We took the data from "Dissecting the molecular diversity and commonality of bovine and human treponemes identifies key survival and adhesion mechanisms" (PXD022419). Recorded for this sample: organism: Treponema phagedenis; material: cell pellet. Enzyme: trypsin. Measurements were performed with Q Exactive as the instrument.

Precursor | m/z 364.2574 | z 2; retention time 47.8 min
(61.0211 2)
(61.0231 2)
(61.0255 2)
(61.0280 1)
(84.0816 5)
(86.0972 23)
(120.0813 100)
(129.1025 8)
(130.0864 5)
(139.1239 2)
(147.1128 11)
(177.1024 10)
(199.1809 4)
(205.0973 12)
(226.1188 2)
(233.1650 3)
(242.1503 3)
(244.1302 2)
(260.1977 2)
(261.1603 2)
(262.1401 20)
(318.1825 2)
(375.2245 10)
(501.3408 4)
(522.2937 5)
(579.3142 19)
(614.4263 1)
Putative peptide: LLAGILK (prob. 0.40); IIAGLLK (prob. 0.40); LIAGILK (prob. 0.20)
Leucine and isoleucine cannot be told apart here.
Precursor neutral mass: 726.500 Da
Peak assignments under the best match:
m/z 84.0816: immonium K-NH3
m/z 86.0972: immonium L/I
m/z 129.1025: y1-H2O
m/z 130.0864: y1-NH3
m/z 147.1128: y1
m/z 199.1809: a2
m/z 260.1977: y2
m/z 501.3408: y5
m/z 614.4263: y6